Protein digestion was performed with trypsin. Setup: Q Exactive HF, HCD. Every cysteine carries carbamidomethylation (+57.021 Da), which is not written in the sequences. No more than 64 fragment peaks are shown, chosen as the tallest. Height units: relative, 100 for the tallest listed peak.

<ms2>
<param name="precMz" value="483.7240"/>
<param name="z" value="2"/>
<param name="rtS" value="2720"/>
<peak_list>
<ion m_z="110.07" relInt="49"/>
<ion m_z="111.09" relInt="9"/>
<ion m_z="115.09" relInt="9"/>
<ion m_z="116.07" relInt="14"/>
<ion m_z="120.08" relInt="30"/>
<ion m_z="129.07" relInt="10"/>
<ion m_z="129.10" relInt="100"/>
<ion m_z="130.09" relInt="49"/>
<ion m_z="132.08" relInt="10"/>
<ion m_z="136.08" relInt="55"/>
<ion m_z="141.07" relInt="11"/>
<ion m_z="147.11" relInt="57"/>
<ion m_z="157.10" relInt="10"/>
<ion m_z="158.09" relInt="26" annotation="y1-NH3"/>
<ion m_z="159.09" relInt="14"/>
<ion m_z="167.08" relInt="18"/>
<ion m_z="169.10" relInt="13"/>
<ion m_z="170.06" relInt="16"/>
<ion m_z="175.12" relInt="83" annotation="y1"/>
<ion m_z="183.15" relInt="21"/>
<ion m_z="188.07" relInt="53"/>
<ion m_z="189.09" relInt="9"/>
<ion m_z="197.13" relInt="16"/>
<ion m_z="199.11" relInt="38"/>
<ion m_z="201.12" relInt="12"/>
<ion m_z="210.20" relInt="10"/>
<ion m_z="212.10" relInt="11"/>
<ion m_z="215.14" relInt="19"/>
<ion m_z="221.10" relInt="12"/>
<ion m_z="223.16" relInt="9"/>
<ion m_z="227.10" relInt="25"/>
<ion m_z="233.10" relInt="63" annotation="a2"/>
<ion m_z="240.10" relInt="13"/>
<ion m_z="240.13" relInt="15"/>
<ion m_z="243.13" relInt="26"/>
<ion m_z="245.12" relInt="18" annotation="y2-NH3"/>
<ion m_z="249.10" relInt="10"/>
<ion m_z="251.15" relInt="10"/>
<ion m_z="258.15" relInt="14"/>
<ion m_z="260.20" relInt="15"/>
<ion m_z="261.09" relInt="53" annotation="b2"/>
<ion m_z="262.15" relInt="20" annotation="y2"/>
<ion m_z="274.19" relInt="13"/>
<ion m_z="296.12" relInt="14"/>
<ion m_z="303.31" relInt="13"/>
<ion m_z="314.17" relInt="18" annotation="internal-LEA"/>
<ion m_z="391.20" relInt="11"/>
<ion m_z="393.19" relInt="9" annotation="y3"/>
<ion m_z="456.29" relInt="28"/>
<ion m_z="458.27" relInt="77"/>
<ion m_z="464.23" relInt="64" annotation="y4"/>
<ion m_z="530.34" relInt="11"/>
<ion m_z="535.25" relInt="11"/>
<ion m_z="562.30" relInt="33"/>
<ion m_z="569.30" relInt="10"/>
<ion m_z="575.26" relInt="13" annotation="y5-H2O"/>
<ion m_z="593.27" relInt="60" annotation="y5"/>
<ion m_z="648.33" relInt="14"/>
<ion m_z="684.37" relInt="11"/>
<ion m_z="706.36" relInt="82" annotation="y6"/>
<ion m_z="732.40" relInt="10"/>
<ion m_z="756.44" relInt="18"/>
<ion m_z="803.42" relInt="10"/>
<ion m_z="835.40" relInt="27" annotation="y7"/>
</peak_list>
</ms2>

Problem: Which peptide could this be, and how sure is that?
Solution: {"MELEAMSR": "99%"}